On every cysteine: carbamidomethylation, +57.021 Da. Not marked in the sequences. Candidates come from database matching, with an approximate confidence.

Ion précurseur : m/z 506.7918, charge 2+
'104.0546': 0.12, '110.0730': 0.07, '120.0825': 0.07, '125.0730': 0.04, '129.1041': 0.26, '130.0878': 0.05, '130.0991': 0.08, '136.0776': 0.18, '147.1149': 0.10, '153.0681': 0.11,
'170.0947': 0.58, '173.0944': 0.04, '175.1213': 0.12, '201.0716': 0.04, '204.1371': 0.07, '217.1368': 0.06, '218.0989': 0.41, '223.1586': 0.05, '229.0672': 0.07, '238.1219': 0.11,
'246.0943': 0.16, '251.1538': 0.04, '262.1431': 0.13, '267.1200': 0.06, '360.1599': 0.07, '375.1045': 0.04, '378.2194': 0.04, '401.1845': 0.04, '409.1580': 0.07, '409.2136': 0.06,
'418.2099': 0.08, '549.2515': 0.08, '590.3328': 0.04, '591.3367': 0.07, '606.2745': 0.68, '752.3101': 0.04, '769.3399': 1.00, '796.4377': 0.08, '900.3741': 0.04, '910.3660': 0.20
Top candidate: LGSHVAMIGK [very likely]
Modifications: none | Formula: C44H77N13O12S | Calculated monoisotopic mass: 1011.5535 Da | Explained intensity: 8% | Bond coverage: 3 of 9 | From protein: Ribokinase (rbsK, A0AAW9K6Q3) | Residues: 51-60 | Taxon: Carnobacterium maltaromaticum | Order taken from the database: L1-S3, H4-I8
Marked peaks:
imm M	104.0546
y1	147.1149
y2	204.1371
imm H	110.0730
y1-NH3	130.0878
y7²⁺	378.2194

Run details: Five meat-spoiling bacteria (Brochothrix thermosphacta and four lactic acid bacteria of the genera Carnobacterium and Leuconostoc) were grown in a meat simulation medium under constant aeration with air, 100% N2, 30% CO2/70% O2 or 30% CO2/70% N2. The study asks how oxygen and carbon dioxide reshape each species' proteome, using label-free quantitative proteomics of exponential-phase cells from triplicate cultures. The proteins had been digested by trypsin. Run on Q Exactive HF-X, fragmented with HCD.